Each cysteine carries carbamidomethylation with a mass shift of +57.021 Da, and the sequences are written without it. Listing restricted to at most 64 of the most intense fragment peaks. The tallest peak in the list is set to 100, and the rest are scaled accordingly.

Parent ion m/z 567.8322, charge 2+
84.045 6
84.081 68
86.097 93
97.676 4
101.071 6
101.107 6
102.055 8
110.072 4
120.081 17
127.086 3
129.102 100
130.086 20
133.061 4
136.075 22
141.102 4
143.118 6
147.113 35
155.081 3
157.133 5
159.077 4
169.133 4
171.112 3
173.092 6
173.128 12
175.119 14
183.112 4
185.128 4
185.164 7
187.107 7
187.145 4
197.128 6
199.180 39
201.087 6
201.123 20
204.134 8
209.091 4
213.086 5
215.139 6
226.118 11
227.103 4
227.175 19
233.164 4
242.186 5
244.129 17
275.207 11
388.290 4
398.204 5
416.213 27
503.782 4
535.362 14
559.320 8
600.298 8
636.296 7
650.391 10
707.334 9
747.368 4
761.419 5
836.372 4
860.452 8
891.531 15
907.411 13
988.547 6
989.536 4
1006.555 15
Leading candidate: KDLQN(+0.98)FLKK [0.99]
Modified residues: deamidation on N5
Chemical formula: C52H87N13O15
Calculated mass: 1133.6445 Da
Intensity explained: 61%
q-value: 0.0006
Source protein: Protein S100-A9 (S100A9, P06702)
Residues: 43-51
Peaks accounted for:
mz,ion
84.045,immonium Q-NH3
84.081,immonium K-NH3
86.097,immonium L/I
101.071,immonium Q
101.107,a1
120.081,immonium F
129.102,y1-H2O
130.086,y1-NH3
147.113,y1
226.118,b2-H2O
227.103,b2-NH3
244.129,b2
275.207,y2
388.290,y3
503.782,y8++
535.362,y4
559.320,precursor-NH3++
600.298,b5
650.391,y5
747.368,b6
761.419,y6-NH3
860.452,b7
891.531,y7
988.547,b8
989.536,y8-NH3
1006.555,y8

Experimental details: Species of origin: Homo sapiens. Conditions of this sample: material: dental calculus (archaeological). The sample was digested using trypsin. These are HCD spectra acquired on Q Exactive Plus.